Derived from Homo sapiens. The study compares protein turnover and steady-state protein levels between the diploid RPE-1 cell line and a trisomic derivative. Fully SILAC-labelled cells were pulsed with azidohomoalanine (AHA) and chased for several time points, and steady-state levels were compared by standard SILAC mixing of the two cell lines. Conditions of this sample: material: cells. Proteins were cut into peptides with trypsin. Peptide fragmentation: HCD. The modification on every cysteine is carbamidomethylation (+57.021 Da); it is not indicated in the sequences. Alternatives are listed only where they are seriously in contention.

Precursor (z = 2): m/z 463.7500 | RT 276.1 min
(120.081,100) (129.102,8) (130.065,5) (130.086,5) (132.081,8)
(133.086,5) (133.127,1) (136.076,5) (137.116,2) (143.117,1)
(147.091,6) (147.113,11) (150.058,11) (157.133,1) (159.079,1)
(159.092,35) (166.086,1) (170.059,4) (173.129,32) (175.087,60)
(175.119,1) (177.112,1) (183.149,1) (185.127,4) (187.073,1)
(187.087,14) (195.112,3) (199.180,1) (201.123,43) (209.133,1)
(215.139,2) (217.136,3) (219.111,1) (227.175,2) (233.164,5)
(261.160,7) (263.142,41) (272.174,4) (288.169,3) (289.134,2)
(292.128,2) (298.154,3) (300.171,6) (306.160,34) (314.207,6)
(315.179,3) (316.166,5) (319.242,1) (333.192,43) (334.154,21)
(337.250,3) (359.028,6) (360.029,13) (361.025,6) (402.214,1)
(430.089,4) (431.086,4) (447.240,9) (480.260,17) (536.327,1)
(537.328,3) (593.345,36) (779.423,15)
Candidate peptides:
* FWLFWK (weak)
* FWIFWK (weak)
The sequence fits with Ile and with Leu.
Neutral mass: 925.485 Da
Assigned peaks (first sequence):
ion	m/z
y1	147.113
y2	333.192
y3	480.260
y4	593.345
y5	779.423
b2	334.154
b3	447.240
y1-H2O	129.102
y1-NH3	130.086
y2-H2O	315.179
y2-NH3	316.166
a2	306.160
internal LF-CO	233.164
internal LF	261.160
internal WL-CO	272.174
internal WL	300.171
immonium F	120.081
immonium W	159.092